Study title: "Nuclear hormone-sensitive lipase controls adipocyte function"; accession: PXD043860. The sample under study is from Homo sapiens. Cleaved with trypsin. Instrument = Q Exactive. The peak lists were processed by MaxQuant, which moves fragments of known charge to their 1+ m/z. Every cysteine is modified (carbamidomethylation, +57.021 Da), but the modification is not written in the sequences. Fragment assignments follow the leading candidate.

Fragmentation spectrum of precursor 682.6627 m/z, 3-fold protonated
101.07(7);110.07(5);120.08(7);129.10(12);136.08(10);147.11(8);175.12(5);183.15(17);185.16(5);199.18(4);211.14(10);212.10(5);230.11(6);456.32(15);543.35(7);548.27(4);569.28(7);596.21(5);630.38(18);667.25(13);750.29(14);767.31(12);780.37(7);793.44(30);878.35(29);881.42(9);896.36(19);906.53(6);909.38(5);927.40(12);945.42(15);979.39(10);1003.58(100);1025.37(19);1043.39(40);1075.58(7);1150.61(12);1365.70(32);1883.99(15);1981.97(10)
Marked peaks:
ion	m/z
y1 +K	147.11
y4 +PIV	456.32
y5 +S	543.35
y6 +S	630.38
y7 +Y	793.44
y8 +L	906.53
y9 +P	1003.58
y10 +M[Oxidation]	1150.61
b5	596.21
b6 +A	667.25
b8 +TQ	896.36
b9 +M[Oxidation]	1043.39
y1-H2O	129.10
b6-H3PO4	569.28
b7-H2O	750.29
b8-H2O	878.35
b9-H3PO4	945.42
b9-CH4SO	979.39
b9-H2O	1025.37
internal PL-CO	183.15
internal PL	211.14
internal TQ-H2O	212.10
internal TQ	230.11
internal PLYSS	548.27
Q immonium	101.07
Y immonium	136.08
Top candidate: RSS[Phospho]QGATQM[Oxidation]PLYSSPIVK
P(correct): 0.50
Could also be: RS[Phospho]SQGATQM[Oxidation]PLYSSPIVK (prob. 0.45)
The site of the modification is ambiguous.
Taxon: Homo sapiens